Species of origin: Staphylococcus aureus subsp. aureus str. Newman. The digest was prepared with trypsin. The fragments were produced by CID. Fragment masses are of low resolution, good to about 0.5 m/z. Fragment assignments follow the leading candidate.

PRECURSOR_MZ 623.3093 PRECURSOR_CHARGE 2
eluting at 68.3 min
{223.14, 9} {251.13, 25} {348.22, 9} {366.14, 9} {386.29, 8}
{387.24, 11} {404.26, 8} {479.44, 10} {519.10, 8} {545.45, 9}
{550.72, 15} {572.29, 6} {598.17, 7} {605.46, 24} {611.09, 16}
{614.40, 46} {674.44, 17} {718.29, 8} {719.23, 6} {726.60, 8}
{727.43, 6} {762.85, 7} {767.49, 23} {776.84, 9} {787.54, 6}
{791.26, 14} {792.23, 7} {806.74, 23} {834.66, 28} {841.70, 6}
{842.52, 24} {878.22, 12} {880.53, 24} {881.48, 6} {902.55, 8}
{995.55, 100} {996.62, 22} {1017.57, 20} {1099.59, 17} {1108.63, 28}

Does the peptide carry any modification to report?
No reportable modification.

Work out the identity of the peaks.
404.26 y3, 767.49 y6, 880.53 y7, 995.55 y8, 1108.63 y9, 251.13 b2, 366.14 b3, 479.44 b4, 727.43 b6, 842.52 b7, 1099.59 b9, 386.29 y3-H2O, 387.24 y3-NH3, 348.22 b3-H2O, 223.14 a2, 614.40 precursor-H2O²⁺, 881.48 y7 isotope, 996.62 y8 isotope

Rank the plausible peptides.
HLDLFTDQEK - high